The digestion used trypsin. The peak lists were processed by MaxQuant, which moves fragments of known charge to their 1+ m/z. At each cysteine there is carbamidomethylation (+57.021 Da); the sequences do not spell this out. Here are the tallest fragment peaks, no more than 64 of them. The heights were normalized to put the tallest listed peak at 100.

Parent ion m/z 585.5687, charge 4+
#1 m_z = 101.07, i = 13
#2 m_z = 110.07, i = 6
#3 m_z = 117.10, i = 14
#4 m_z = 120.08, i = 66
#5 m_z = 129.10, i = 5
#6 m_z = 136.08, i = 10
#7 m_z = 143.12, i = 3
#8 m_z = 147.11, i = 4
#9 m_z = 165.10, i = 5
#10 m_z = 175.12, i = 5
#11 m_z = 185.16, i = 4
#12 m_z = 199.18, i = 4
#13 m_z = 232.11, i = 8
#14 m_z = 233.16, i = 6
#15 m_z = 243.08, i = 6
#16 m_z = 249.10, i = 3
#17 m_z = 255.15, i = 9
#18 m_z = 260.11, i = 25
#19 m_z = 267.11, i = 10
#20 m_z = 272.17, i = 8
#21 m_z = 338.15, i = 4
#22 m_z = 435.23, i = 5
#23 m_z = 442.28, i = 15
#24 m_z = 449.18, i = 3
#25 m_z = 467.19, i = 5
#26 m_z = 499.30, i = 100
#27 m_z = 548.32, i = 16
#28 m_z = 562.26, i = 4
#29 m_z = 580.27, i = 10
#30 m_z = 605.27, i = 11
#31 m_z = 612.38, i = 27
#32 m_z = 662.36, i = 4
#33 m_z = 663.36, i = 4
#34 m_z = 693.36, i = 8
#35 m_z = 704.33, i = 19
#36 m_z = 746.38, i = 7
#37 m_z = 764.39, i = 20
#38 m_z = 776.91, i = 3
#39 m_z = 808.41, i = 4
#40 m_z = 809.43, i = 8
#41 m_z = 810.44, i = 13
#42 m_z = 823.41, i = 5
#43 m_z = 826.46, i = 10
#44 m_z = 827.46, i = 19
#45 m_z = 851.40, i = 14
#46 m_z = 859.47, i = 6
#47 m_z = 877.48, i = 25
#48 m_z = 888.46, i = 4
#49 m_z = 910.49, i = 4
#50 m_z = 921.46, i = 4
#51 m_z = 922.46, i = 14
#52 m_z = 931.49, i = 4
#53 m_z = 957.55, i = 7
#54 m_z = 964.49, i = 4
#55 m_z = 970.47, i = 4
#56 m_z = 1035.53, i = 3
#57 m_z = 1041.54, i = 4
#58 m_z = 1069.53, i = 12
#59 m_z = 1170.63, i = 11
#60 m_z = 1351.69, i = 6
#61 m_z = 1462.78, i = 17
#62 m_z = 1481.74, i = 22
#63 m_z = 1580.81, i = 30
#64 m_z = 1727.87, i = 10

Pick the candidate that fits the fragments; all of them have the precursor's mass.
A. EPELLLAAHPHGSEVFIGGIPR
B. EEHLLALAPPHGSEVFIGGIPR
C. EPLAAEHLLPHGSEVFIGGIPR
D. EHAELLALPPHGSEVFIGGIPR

Best fit: D
Matched ions (b and y): 8 for A, 12 for B, 8 for C and 16 for D.

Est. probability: 99%
Peak identities:
| m/z | ion |
|---|---|
| 175.12 | y1 |
| 272.17 | y2 |
| 442.28 | y4 |
| 499.30 | y5 |
| 612.38 | y6 |
| 1462.78 | y14 |
| 267.11 | b2 |
| 338.15 | b3 |
| 467.19 | b4 |
| 580.27 | b5 |
| 693.36 | b6 |
| 764.39 | b7 |
| 877.48 | b8 |
| 1481.74 | b14 |
| 1580.81 | b15 |
| 1727.87 | b16 |
| 255.15 | y2-NH3 |
| 249.10 | b2-H2O |
| 449.18 | b4-H2O |
| 562.26 | b5-H2O |
| 746.38 | b7-H2O |
| 859.47 | b8-H2O |
| 605.27 | int. PPHGSE |
| 110.07 | immonium H |
| 120.08 | immonium F |